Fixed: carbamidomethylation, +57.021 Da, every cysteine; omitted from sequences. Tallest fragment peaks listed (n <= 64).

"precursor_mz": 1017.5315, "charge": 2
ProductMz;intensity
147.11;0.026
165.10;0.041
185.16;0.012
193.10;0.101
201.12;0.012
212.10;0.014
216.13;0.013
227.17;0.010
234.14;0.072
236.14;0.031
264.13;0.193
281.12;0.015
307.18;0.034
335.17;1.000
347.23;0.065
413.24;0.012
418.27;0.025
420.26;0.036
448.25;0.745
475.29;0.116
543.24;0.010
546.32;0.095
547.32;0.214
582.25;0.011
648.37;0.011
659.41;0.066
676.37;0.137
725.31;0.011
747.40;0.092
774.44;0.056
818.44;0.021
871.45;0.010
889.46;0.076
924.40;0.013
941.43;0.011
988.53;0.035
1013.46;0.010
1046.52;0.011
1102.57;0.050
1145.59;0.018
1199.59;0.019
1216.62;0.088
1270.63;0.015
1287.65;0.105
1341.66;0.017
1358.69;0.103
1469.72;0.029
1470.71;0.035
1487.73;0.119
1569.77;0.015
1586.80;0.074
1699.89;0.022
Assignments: no assignments
Sequences that fit: unidentified
Observed mass: 2033.048 Da

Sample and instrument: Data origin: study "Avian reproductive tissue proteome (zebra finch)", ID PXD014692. This one is from Taeniopygia guttata. Gonads dounced in RIPA buffer, 150 µg protein run on NuPAGE gel, 4 molecular-weight fractions per sample, in-gel trypsin digestion, StageTip desalting; EASY-nLC 1200 C18 215-min gradient, Q Exactive HF Top20 DDA, MaxQuant LFQ. Experimental condition: run type: fraction series; extract: RIPA buffer protein extract, SDS-PAGE in-gel tryptic digest. The enzyme used for digestion was trypsin. Fragmentation mode: HCD.